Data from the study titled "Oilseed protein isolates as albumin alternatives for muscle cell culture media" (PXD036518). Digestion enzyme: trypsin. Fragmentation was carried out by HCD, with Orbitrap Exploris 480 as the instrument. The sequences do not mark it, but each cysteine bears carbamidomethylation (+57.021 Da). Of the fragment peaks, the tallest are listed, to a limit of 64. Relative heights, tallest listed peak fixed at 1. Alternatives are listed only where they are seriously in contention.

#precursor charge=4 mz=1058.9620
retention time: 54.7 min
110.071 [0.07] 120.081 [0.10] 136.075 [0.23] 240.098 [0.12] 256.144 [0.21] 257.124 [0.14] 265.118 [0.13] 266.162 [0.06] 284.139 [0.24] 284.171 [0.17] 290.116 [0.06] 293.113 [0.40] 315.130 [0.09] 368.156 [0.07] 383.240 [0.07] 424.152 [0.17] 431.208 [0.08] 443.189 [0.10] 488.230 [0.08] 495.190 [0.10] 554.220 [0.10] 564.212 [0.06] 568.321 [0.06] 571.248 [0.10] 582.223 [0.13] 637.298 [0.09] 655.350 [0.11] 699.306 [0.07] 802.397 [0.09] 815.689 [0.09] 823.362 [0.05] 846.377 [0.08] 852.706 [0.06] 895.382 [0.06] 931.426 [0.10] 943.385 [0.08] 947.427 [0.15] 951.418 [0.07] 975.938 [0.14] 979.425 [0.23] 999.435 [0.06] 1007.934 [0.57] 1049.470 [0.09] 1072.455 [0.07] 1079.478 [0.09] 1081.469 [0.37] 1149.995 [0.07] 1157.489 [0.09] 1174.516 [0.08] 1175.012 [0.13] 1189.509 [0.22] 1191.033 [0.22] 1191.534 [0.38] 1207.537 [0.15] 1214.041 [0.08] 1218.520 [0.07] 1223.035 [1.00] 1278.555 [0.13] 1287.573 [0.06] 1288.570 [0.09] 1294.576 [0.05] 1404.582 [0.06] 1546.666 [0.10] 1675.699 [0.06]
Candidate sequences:
1. YEMASPYTFQGEQQQPWFGPGQEEEVEEEM(ox)SGQVHK - 0.99
Modifications: oxidation on M30
Calculated monoisotopic mass: 4231.8052 Da
Share of listed intensity explained: 81%
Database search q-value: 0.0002
Fragment assignments:
Imm-H: 110.071
Imm-F: 120.081
Imm-Y: 136.075
int PW-CO: 256.144
int QQ: 257.124
a2: 265.118
y2-H2O: 266.162
int PW: 284.139
y2: 284.171
int MAS: 290.116
b2: 293.113
int QGE: 315.130
y3: 383.240
b3: 424.152
int PWF: 431.208
int QGEQ: 443.189
int PWFG: 488.230
b4: 495.190
b5-H2O: 564.212
y5: 568.321
b5: 582.223
int PYTFQ: 637.298
y6: 655.350
y21^3: 815.689
y8: 931.426
b8: 943.385
y17-CH4SO^2: 947.427
y18-CH4SO^2: 975.938
y17^2: 979.425
y18^2: 1007.934
y19-CH4SO^2: 1049.470
y19^2: 1081.469
y20^2: 1174.516
y20^2 iso1: 1175.012
y10: 1189.509
y21-CH4SO^2: 1191.033
y21-CH4SO^2 iso1: 1191.534
b10: 1218.520
y21^2: 1223.035
y22-NH3^2: 1278.555
b12: 1404.582
y13: 1546.666
y14: 1675.699